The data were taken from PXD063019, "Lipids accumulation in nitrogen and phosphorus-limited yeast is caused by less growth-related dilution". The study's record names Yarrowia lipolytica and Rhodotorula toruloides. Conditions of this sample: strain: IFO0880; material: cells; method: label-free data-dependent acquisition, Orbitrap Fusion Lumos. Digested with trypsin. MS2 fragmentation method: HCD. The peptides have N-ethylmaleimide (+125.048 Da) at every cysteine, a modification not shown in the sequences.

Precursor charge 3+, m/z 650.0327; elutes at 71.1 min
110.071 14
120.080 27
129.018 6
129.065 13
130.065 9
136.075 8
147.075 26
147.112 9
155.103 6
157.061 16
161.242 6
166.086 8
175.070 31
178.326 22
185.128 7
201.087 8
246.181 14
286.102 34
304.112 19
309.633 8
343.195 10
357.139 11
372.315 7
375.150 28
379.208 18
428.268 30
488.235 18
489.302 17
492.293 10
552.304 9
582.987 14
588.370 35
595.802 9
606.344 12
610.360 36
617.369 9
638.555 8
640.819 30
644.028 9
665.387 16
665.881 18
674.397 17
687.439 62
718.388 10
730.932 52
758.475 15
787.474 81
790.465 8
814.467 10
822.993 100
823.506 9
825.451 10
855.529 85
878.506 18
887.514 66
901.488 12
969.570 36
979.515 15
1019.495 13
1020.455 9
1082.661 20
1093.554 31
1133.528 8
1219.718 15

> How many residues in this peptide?
The peptide has 19 residues.

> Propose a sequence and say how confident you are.
SSEALLQHLNPAVVSGVVK 0.99

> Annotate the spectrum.
- y16^2, 822.993
- y9, 855.529
- y15^2, 787.474
- y17^2, 887.514
- y7, 687.439
- y14^2, 730.932
- y10, 969.570
- y12^2, 610.360
- y6, 588.370
- b3-H2O, 286.102
- b2, 175.070
- b10, 1093.554
- y9^2, 428.268
- b4, 375.150
- a2, 147.075
- y11, 1082.661
- b3, 304.112
- y17-H2O^2, 878.506
- internal-LQH, 379.208
- y13-NH3^2, 665.881
- b5, 488.235
- y5, 489.302
- y13-H2O^2, 665.387
- b2-H2O, 157.061
- y12, 1219.718
- b9, 979.515
- y8, 758.475
- Imm-H, 110.071
- y2, 246.181
- b18^2, 901.488
- b4-H2O, 357.139
- internal-VVSG, 343.195
- internal-LLQH, 492.293
- precursor-H2O^3, 644.028
- y1, 147.112
- internal-EA, 201.087
- internal-AL, 185.128